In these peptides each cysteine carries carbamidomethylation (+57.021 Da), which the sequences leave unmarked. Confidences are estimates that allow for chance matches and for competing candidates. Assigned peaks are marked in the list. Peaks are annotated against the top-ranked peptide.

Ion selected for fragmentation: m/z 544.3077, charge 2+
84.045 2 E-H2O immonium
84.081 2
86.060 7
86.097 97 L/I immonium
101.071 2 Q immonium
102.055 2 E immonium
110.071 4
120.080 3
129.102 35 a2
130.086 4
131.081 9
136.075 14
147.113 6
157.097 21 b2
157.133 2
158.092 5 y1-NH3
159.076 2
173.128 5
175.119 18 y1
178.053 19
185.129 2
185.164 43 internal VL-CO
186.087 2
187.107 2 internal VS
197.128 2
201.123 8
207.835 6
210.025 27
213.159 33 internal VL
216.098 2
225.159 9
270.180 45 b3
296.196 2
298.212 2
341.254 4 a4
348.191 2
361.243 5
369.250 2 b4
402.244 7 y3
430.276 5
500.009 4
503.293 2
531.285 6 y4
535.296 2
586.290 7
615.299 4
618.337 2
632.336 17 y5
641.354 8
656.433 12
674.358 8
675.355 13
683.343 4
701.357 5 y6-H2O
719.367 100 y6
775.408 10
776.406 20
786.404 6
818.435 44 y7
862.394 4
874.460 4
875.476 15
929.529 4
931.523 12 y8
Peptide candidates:
1. GVLVSTEVQR	almost certain, 99%
Elemental formula: C46H82N14O16
Calculated mass: 1086.6033 Da
Precursor error: -2.3 ppm
Explained intensity: 64%
Backbone bonds with an ion: 7 of 9
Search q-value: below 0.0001
Stretches of unproven order: G1-V2, V8-Q9

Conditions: Sample source (organism): Amycolatopsis mediterranei S699. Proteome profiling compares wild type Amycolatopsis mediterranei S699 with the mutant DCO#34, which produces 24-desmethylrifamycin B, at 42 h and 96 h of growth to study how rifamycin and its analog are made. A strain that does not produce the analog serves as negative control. Conditions of this sample: material: cells. The peptides result from digestion with trypsin. Instrument for these spectra: Q Exactive.